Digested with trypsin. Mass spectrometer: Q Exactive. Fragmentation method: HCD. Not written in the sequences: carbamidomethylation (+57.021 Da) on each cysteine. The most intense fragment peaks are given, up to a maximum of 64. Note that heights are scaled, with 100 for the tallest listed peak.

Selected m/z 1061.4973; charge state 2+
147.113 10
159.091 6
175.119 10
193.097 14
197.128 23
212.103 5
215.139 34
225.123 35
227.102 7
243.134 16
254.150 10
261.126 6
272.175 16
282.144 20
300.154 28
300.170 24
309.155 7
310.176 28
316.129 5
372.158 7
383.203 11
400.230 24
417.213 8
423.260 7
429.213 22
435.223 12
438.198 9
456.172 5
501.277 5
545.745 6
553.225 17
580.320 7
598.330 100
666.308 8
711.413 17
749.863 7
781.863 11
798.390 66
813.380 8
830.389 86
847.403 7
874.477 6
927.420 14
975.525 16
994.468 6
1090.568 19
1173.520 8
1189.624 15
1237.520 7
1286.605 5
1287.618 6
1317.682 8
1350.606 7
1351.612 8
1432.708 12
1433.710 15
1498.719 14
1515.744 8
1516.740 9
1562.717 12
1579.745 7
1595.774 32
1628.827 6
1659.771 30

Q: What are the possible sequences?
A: EIGYPPNEDLFNYM(+15.99)IYK
Est. probability: 0.99

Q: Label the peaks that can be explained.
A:
- y1, 147.113
- y2, 310.176
- y3, 423.260
- y6, 847.403
- y7, 994.468
- y10, 1351.612
- y12, 1562.717
- y12^2+, 781.863
- y13, 1659.771
- y13^2+, 830.389
- b2, 243.134
- b3, 300.154
- y10-CH4SO, 1287.618
- y12-CH4SO, 1498.719
- y12-CH4SO^2+, 749.863
- y13-CH4SO, 1595.774
- y13-CH4SO^2+, 798.390
- b2-H2O, 225.123
- b3-H2O, 282.144
- a2, 215.139
- internal PPN, 309.155
- internal PPNE, 438.198
- internal PNED, 456.172
- internal PPNED, 553.225
- internal PPNEDL, 666.308

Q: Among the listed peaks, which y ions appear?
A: y1, y2, y3, y6, y7, y10, y12 and y13.

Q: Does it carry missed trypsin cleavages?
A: Missed cleavages: none.

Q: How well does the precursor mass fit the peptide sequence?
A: Compared with the calculated m/z (1061.4955), the error amounts to +1.7 ppm.